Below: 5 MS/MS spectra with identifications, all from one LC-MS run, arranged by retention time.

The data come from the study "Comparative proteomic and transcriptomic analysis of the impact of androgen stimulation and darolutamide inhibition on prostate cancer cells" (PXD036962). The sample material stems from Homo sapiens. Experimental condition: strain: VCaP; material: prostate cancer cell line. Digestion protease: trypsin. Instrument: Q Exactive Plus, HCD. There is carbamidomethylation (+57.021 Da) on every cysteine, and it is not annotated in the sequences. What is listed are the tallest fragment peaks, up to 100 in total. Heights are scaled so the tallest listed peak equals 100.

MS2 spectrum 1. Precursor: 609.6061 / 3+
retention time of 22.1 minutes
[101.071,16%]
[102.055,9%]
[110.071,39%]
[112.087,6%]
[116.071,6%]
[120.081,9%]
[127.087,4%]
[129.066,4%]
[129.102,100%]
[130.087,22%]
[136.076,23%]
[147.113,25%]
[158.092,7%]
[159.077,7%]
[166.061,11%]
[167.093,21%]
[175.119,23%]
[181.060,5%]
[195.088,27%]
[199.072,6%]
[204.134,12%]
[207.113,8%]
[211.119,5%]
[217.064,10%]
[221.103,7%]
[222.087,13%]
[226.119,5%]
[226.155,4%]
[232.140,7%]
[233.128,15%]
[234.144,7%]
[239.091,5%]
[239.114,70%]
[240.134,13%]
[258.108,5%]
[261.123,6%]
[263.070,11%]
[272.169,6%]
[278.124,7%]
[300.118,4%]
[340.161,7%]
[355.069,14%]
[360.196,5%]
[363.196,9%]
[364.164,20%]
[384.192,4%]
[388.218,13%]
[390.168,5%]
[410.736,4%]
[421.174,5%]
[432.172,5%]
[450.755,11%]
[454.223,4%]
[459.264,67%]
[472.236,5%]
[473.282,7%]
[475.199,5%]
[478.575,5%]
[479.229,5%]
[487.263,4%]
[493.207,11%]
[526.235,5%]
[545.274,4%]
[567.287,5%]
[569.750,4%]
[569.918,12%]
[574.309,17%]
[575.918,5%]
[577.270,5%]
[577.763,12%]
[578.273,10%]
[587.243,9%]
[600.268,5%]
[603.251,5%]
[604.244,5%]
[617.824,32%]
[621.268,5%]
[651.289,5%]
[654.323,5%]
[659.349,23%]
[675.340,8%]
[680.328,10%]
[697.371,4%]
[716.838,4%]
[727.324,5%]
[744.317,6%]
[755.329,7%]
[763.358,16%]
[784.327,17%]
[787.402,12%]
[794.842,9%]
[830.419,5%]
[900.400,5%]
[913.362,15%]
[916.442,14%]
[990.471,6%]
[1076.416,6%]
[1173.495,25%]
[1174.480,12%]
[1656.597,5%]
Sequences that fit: {"THTGEKPYEYQECGK": "confident, 99%"}
Intensity explained: 43% | Source protein: Zinc finger protein 440 (ZNF440, Q8IYI8)
Labelled peaks:
101.071  Imm-Q
102.055  Imm-E
110.071  Imm-H
129.102  y1-H2O
130.087  y1-NH3
136.076  Imm-Y
147.113  y1
204.134  y2
211.119  a2
221.103  b2-H2O
239.114  b2
340.161  b3
364.164  y3
390.168  int. PYE
421.174  int. EYQ
475.199  y4-H2O
493.207  y4
526.235  b5
575.918  y14^3+
587.243  y9^2+
603.251  y5-H2O
604.244  y5-NH3
621.268  y5
651.289  y10^2+
654.323  b6
744.317  y12^2+
784.327  y6
794.842  y13^2+
913.362  y7
1076.416  y8
1173.495  y9

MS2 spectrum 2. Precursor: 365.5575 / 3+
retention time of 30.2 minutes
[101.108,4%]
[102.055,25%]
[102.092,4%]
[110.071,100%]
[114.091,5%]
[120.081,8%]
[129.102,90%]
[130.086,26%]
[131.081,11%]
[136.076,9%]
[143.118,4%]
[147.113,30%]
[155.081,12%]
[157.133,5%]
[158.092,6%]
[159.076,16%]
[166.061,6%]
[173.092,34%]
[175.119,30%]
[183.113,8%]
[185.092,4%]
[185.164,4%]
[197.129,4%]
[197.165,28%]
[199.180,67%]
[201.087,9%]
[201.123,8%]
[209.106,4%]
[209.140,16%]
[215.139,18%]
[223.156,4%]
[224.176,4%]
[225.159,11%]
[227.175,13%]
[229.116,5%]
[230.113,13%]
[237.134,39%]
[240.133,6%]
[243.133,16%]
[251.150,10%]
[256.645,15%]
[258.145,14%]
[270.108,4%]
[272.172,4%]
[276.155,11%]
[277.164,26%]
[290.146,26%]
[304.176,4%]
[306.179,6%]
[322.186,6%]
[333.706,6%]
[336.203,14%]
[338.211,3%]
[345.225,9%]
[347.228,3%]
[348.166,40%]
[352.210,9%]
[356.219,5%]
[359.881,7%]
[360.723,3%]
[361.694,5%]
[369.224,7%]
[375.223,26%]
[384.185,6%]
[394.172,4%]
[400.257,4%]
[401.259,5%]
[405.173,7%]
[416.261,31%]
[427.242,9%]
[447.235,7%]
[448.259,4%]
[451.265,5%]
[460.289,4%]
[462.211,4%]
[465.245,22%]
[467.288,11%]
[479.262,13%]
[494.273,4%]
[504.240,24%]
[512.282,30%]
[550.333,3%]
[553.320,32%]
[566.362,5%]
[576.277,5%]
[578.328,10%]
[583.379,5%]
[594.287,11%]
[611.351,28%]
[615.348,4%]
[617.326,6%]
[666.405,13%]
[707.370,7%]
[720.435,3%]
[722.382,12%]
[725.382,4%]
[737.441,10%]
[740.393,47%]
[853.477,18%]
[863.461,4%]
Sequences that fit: {"KIIEVHVEK": "confident, 99%"}
Intensity explained: 44% | Source protein: DnaJ homolog subfamily A member 4 (DNAJA4, Q8WW22)
Labelled peaks:
101.108  a1
102.055  Imm-E
110.071  Imm-H
129.102  y1-H2O
130.086  y1-NH3
147.113  y1
224.176  b2-H2O
225.159  b2-NH3
256.645  y4^2+
258.145  y2-H2O
276.155  y2
306.179  y5^2+
336.203  int. VHV
352.210  b6-NH3^2+
356.219  int. IIE
359.881  precursor-NH3^3+
360.723  b6^2+
361.694  y6-H2O^2+
375.223  y3
427.242  y7^2+
465.245  int. EVHV
467.288  b4-NH3
479.262  int. IEVH
494.273  y4-H2O
512.282  y4
583.379  b5
611.351  y5
720.435  b6
722.382  y6-H2O
740.393  y6
853.477  y7

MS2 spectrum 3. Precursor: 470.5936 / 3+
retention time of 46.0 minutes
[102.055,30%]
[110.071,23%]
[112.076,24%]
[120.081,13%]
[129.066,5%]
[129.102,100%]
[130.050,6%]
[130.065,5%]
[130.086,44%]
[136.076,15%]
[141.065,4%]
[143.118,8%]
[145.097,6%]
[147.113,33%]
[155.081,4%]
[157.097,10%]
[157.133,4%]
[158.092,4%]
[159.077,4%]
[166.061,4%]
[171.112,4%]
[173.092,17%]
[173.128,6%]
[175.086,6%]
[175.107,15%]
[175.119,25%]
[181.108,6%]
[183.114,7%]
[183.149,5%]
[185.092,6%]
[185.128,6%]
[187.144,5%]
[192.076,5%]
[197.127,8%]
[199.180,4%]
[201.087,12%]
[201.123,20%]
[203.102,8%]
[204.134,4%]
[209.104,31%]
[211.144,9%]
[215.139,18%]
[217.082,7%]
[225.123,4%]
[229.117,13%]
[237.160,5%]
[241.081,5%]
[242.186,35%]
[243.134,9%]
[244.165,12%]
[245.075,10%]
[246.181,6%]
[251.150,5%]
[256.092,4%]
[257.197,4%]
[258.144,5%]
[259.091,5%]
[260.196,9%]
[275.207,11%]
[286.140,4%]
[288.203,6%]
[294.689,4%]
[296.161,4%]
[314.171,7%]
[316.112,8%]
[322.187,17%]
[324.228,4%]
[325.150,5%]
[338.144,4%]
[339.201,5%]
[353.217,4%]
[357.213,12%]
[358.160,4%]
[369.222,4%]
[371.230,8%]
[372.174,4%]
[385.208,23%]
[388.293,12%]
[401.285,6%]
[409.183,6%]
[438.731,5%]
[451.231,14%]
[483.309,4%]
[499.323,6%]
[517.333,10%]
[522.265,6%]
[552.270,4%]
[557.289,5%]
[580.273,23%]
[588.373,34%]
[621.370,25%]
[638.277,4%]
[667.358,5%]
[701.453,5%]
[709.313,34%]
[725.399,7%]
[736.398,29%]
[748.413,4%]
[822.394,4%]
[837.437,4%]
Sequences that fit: {"AHLEEEIAELKK": "confident, 99%"}
Intensity explained: 43% | Source protein: Centrosomal protein of 128 kDa (CEP128, Q6ZU80)
Labelled peaks:
102.055  Imm-E
110.071  Imm-H
129.102  y1-H2O
130.086  y1-NH3
147.113  y1
181.108  a2
209.104  b2
257.197  y2-H2O
275.207  y2
294.689  y5^2+
296.161  int. EIA-H2O
314.171  int. EIA
322.187  b3
353.217  int. ELK-H2O
371.230  int. ELK
372.174  int. LEE
388.293  y3
451.231  b4
499.323  y4-H2O
517.333  y4
580.273  b5
588.373  y5
701.453  y6
709.313  b6
822.394  b7

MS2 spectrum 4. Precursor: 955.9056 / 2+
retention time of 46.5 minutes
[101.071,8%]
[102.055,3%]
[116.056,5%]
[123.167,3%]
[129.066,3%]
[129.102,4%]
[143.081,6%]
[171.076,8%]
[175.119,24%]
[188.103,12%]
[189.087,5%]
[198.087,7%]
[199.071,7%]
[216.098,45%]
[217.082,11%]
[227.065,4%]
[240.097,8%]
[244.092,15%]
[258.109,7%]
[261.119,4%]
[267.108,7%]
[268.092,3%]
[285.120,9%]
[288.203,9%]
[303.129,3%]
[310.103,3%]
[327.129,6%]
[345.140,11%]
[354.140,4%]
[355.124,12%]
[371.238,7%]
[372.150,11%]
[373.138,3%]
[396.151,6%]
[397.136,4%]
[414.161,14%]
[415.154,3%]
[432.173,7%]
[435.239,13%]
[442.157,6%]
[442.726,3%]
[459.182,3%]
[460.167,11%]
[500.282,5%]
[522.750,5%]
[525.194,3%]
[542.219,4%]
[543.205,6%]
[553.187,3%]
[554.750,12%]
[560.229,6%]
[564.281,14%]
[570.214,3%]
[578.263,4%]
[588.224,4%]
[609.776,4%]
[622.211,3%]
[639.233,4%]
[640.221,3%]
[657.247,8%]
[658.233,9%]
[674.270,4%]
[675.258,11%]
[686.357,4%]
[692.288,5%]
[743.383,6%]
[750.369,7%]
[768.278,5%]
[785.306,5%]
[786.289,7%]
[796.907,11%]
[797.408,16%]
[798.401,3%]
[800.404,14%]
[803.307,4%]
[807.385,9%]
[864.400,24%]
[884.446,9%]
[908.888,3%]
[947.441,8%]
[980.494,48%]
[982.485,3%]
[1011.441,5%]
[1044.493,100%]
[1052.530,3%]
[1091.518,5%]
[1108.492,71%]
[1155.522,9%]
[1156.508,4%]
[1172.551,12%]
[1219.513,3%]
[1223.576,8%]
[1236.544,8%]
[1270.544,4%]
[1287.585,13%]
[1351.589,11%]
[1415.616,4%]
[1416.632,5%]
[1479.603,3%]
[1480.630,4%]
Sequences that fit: {"NTSEQDQPM(ox)GGWEM(ox)IR": "confident, 99%"}
Intensity explained: 72% | Source protein: Lamin-B1 (LMNB1, P20700)
Labelled peaks:
101.071  Imm-Q
102.055  Imm-E
171.076  int. TS-H2O
175.119  y1
188.103  a2
189.087  int. TS
198.087  b2-H2O
199.071  b2-NH3
216.098  b2
217.082  int. SE
240.097  int. EQ-H2O
244.092  int. QD
258.109  int. EQ
285.120  b3-H2O
288.203  y2
303.129  b3
327.129  int. SEQ-H2O
345.140  int. SEQ
355.124  int. EQD-H2O
371.238  y3-CH4SO
372.150  int. QDQ
373.138  int. EQD
414.161  b4-H2O
432.173  b4
435.239  y3
460.167  int. SEQD
500.282  y4-CH4SO
522.750  y9-CH4SO^2+
542.219  b5-H2O
543.205  b5-NH3
554.750  y9^2+
560.229  b5
564.281  y4
609.776  y10-H2O^2+
657.247  b6-H2O
658.233  b6-NH3
675.258  b6
686.357  y5-CH4SO
743.383  y6-CH4SO
750.369  y5
785.306  b7-H2O
786.289  b7-NH3
800.404  y7-CH4SO
803.307  b7
807.385  y6
864.400  y7
947.441  y8-CH4SO
1011.441  y8
1044.493  y9-CH4SO
1108.492  y9
1172.551  y10-CH4SO
1219.513  y10-NH3
1236.544  y10
1287.585  y11-CH4SO
1351.589  y11

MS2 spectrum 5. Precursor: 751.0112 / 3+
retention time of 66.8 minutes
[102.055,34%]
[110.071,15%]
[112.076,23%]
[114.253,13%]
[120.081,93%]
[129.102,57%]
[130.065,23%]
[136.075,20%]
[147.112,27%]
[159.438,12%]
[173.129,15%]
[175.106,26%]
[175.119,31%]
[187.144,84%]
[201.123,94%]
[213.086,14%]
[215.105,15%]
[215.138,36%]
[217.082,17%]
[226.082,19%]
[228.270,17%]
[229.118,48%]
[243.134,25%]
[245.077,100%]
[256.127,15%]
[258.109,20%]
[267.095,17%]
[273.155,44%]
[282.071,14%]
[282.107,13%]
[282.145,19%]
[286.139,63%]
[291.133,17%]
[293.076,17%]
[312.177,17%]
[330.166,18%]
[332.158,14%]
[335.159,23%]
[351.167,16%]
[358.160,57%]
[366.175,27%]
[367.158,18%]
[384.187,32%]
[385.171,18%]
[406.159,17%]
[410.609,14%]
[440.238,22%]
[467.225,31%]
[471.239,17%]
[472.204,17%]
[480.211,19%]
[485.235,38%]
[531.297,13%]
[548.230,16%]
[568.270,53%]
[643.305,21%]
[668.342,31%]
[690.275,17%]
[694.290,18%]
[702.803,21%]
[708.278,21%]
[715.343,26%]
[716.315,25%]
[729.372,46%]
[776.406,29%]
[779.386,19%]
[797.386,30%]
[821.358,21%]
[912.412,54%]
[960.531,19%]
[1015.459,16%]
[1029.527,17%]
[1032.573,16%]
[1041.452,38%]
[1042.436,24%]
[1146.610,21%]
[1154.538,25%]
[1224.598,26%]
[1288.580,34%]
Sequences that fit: {"SDM(ox)KETIFELEDEVEQHR": "confident, 99%"}
Intensity explained: 21% | Source protein: Cytospin-A (SPECC1L, Q69YQ0)
Labelled peaks:
102.055  Imm-E
110.071  Imm-H
120.081  Imm-F
175.119  y1
312.177  y2
440.238  y3
668.342  y5
690.275  b6-H2O
708.278  b6
779.386  y6-H2O
797.386  y6
821.358  b7
912.412  y7
1041.452  y8
1154.538  y9